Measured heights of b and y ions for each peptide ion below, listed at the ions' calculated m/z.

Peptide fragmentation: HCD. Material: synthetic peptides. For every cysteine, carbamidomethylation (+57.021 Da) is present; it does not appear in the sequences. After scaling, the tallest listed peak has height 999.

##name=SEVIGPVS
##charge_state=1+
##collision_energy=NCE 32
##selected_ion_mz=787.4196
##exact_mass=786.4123
#ProductMz RA Annotation
205.1183 70 y2+
217.0819 789 b2+
302.1711 749 y3+
316.1503 999 b3+
359.1925 609 y4+
429.2344 50 b4+
472.2766 150 y5+
486.2558 60 b5+

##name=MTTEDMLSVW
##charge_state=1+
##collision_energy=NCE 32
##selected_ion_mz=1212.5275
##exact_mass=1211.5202
#ProductMz RA Annotation
205.0972 210 y1+
233.0954 220 b2+
304.1656 80 y2+
334.1431 60 b3+
463.1857 120 b4+
578.2126 999 b5+
709.2531 220 b6+
822.3372 90 b7+
909.3692 70 b8+

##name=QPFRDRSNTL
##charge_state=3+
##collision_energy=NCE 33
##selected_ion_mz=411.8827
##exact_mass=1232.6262
#ProductMz RA Annotation
132.1019 805 y1+
233.1496 258 y2+
265.1477 129 b4++
353.1799 483 y6++
431.2305 161 y7++
444.2278 451 b7++
501.2492 129 b8++
504.7647 290 y8++
551.7731 193 b9++
553.2911 999 y9++
590.3256 193 y5+
644.3151 97 b5+
705.3526 129 y6+

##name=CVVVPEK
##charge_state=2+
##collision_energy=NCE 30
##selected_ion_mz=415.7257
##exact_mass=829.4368
#ProductMz RA Annotation
147.1128 190 y1+
260.1064 220 b2+
276.1554 60 y2+
359.1747 140 b3+
373.2082 999 y3+
458.2432 30 b4+
472.2766 160 y4+
571.3450 210 y5+
670.4134 40 y6+

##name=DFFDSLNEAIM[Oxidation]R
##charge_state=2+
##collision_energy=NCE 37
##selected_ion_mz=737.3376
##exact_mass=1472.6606
#ProductMz RA Annotation
175.1190 278 y1+
263.1026 999 b2+
322.1544 103 y2+
410.1711 144 b3+
435.2384 124 y3+
506.2755 237 y4+
525.1980 51 b4+
635.3181 185 y5+
749.3610 391 y6+
862.4451 155 y7+
949.4772 227 y8+
1064.5040 206 y9+
1211.5725 41 y10+

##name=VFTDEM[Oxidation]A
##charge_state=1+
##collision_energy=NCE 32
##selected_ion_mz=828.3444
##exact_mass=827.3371
#ProductMz RA Annotation
237.0903 999 y2+
247.1441 549 b2+
366.1329 430 y3+
463.2187 360 b4+
481.1599 320 y4+
582.2076 240 y5+

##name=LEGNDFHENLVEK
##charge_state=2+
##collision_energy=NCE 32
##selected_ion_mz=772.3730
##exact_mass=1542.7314
#ProductMz RA Annotation
147.1128 819 y1+
243.1339 699 b2+
276.1554 999 y2+
602.3508 350 y5+
651.3097 689 y11++
731.3934 689 y6+
868.4523 689 y7+
942.3952 400 b8+
1015.5208 470 y8+
1056.4381 599 b9+
1169.5222 569 b10+
1268.5906 440 b11+
1301.6121 619 y11+

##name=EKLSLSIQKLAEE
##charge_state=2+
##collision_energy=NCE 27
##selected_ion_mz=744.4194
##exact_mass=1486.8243
#ProductMz RA Annotation
148.0604 155 y1+
258.1448 422 b2+
277.1030 352 y2+
348.1401 281 y3+
371.2289 999 b3+
458.2609 310 b4+
461.2242 155 y4+
514.3110 28 b9++
570.8530 169 b10++
571.3450 436 b5+
589.3192 506 y5+
606.3715 422 b11++
658.3770 141 b6+
670.8928 999 b12++
679.8981 380 y12++
717.3777 478 y6+
771.4611 253 b7+
830.4618 267 y7+
899.5197 211 b8+
917.4938 788 y8+
1027.6146 169 b9+
1030.5779 281 y9+
1117.6100 676 y10+
1140.6987 310 b10+
1211.7358 380 b11+
1230.6940 563 y11+
1340.7784 42 b12+

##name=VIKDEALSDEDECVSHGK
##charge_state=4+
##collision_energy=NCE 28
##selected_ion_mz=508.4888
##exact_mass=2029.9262
#ProductMz RA Annotation
147.1128 50 y1+
204.1343 170 y2+
213.1598 90 b2+
293.1658 20 b5++
328.6843 70 b6++
341.1932 90 y3+
344.1658 60 y6++
385.2263 30 b7++
408.6871 60 y7++
421.5033 50 y11+++
428.2252 310 y4+
456.2816 40 b4+
459.1980 10 y12+++
466.2005 130 y8++
486.2558 20 b9++
527.2936 170 y5+
530.7219 220 y9++
585.3243 80 b5+
588.2353 320 y10++
606.9319 210 y16+++
631.7513 999 y11++
644.6265 100 y17+++
656.3614 579 b6+
687.3243 230 y6+
688.2933 190 y12++
723.8119 30 y13++
769.4454 80 b7+
816.3669 110 y7+
845.8467 80 y15++
909.8942 10 y16++
931.3938 170 y8+
1060.4364 60 y9+
1175.4634 30 y10+
1262.4954 30 y11+

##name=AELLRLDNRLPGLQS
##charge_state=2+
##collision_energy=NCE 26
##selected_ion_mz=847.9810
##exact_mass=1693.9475
#ProductMz RA Annotation
201.0870 30 b2+
234.1084 60 y2+
314.1711 40 b3+
501.2667 280 y5+
541.3093 60 b9++
583.3562 60 b5+
597.8513 80 b10++
614.3508 90 y6+
696.4403 50 b6+
731.4304 60 b13++
747.9412 589 y13++
795.4597 420 b14++
811.4672 999 b7+
812.4625 170 y14++
884.4948 949 y8+
925.5101 30 b8+
1081.6113 50 b9+
1112.6058 50 y10+
1194.6953 40 b10+

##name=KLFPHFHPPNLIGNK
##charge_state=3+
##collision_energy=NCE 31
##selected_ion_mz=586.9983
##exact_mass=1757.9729
#ProductMz RA Annotation
147.1128 510 y1+
242.1863 137 b2+
261.1557 176 y2+
318.1772 314 y3+
378.2242 98 y7++
389.2547 235 b3+
426.7505 921 y8++
431.2613 78 y4+
454.2505 137 b7++
495.2800 157 y9++
568.8142 78 y10++
608.3247 137 b10++
623.3664 118 b5+
637.3436 431 y11++
658.3882 59 y6+
664.8668 157 b11++
685.8701 921 y12++
749.9195 39 b13++
755.4410 274 y7+
759.4042 588 y13++
770.4348 118 b6+
806.9410 59 b14++
815.9463 372 y14++
852.4938 999 y8+
907.4937 333 b7+
989.5527 216 y9+
1136.6211 78 y10+